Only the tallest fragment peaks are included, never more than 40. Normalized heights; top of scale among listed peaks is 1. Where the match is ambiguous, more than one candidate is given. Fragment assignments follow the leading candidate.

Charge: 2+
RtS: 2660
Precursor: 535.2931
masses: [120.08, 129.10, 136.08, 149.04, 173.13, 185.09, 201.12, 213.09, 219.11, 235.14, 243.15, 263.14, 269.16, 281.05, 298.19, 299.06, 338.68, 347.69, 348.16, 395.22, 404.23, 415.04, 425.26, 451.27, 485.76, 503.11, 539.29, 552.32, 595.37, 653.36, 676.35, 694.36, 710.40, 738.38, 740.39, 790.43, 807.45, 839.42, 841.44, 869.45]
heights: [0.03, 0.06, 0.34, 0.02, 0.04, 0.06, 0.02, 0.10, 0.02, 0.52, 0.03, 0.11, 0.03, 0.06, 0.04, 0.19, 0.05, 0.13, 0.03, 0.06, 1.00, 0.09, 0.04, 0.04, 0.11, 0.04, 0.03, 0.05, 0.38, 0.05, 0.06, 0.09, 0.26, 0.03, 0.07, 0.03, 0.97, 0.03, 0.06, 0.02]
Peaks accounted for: 404.23 is y7++, 807.45 is y7, 235.14 is a2, 595.37 is y5, 136.08 is imm(Y), 710.40 is y6, 263.14 is b2, 485.76 is y8++, 213.09 is internal PD, 185.09 is internal PD-CO, 395.22 is y7-H2O++, 676.35 is internal PDGIRH, 298.19 is y5++, 425.26 is y3, 539.29 is internal PDGIR, 269.16 is y2, 790.43 is y7-NH3
Plausible peptides:
#1 VYPDGIRHI | 99%
Mods: none
Monoisotopic mass: 1068.5716 Da
Mass error: +0.0 ppm
Explained intensity: 76%
Protein's organism: Homo sapiens
Observed mass: 1068.572 Da

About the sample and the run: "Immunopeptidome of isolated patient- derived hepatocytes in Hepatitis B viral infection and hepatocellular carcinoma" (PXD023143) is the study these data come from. The sample was taken from Homo sapiens. Recorded for this sample: extract: HLA-I bound peptides (immunoprecipitation). Digestion protocol: none (no protease). Data were collected with HCD fragmentation on Orbitrap Fusion Lumos.